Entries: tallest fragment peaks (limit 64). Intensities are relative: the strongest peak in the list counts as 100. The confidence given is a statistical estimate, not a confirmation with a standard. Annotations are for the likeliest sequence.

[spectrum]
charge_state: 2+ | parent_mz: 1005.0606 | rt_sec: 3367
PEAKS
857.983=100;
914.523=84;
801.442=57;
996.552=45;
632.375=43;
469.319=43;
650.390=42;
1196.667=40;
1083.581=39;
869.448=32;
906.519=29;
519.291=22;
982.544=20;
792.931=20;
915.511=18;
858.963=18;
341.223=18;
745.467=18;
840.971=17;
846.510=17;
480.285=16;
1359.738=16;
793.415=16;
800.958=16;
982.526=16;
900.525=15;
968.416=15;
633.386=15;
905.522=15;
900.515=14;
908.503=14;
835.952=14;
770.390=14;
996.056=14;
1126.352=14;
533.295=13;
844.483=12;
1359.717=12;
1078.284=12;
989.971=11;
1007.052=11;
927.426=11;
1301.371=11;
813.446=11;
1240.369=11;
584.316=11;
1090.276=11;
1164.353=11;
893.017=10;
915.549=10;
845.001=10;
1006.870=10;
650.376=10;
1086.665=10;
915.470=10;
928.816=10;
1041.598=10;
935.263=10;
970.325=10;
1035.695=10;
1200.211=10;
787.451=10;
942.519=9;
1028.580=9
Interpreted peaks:
650.390  y5
813.446  y6 +Y
584.316  b5
770.390  b7 +GE
869.448  b8 +V
982.526  b9 +L
1083.581  b10 +T
1196.667  b11 +L
1359.717  b12 +Y
801.442  b14^2+ +KN
857.983  b15^2+ +L
914.523  b16^2+ +L
533.295  b10-18^2+
792.931  b14-17^2+
905.522  b16-18^2+
996.056  precursor-18^2+
996.552  precursor-17^2+
519.291  internal LYKN
Shortlist:
1. (+42.01)-ANSLRGEVLTLYKNLLY | confident
Modified residues: acetylation on the N-terminus; Theoretical neutral mass: 2008.0993 Da; Precursor error: +3.6 ppm; Cleavages seen: 10 of 16; Precursor neutral mass: 2008.107 Da; Order taken from the database: A1-R5, G6-E7, K13-N14

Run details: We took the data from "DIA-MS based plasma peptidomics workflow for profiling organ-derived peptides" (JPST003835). Origin (species): Mus musculus. The sample: material: liver; extract: endogenous peptide extract. Proteolytic digestion was not part of the sample preparation. Instrument for these spectra: timsTOF HT.